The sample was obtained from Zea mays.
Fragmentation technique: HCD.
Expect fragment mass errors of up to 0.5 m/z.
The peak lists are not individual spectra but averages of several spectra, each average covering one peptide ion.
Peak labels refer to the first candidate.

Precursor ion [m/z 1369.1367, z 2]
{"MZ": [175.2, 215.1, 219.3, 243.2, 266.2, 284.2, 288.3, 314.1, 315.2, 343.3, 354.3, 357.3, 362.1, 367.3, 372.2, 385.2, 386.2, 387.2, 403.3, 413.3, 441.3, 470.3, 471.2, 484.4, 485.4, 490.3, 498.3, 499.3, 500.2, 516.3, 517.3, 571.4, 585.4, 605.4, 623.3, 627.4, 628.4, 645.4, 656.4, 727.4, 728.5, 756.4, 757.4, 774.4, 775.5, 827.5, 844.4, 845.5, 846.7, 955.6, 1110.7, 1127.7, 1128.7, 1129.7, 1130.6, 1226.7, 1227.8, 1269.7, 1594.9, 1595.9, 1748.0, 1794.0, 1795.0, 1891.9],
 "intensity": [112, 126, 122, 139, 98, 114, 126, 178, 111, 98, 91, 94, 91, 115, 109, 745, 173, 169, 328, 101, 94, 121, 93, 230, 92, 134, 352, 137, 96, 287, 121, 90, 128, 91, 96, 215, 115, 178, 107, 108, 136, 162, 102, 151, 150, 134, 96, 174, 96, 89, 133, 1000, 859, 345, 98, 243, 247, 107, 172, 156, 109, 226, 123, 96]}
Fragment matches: 266.2 is y2-H2O | 284.2 is y2 | 413.3 is y3 | 484.4 is y4 | 485.4 is y4 isotope | 585.4 is y5 | 656.4 is y6 | 1110.7 is y10-H2O | 1227.8 is y11 | 1748.0 is y15 | 1891.9 is y17
Top hit: C[Carbamidomethyl]ATALEEAGSDYEIVPIN[Deamidated]FATAEHK
Estimated confidence: 0.90
Chemical formula: C119H181N29O43S | Explained intensity: 13% | Backbone bonds with an ion: 8 of 24 | Protein match: Glutathione S-transferase 1 (GST1, P12653) | Taxon: Zea mays